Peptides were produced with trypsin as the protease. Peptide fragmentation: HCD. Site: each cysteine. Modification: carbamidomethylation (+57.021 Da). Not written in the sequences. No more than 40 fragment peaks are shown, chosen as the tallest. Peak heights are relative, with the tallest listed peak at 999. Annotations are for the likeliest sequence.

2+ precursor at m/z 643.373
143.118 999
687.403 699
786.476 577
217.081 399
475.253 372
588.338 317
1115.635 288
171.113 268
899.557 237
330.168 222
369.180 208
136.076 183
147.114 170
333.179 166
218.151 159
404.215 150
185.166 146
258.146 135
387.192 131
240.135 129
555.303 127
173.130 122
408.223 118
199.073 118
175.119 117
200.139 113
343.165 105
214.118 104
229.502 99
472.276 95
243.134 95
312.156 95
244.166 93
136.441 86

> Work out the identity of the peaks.
  147.11 y1
  218.15 y2
  333.18 y3
  404.22 y4
  475.25 y5
  588.34 y6
  687.40 y7
  786.48 y8
  899.56 y9
  1115.64 y11
  171.11 b2
  258.15 b3
  387.19 b4
  200.14 y2-H2O
  240.14 b3-H2O
  369.18 b4-H2O
  143.12 a2
  199.07 internal SE-H2O
  217.08 internal SE
  243.13 internal EL
  312.16 internal ISE-H2O
  330.17 internal ISE

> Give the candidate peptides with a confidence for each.
1. GISELVVLAADAK 0.99

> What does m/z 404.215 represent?
mz=404.215; ion=y4; description=the last 4 residues (ADAK), charge 1+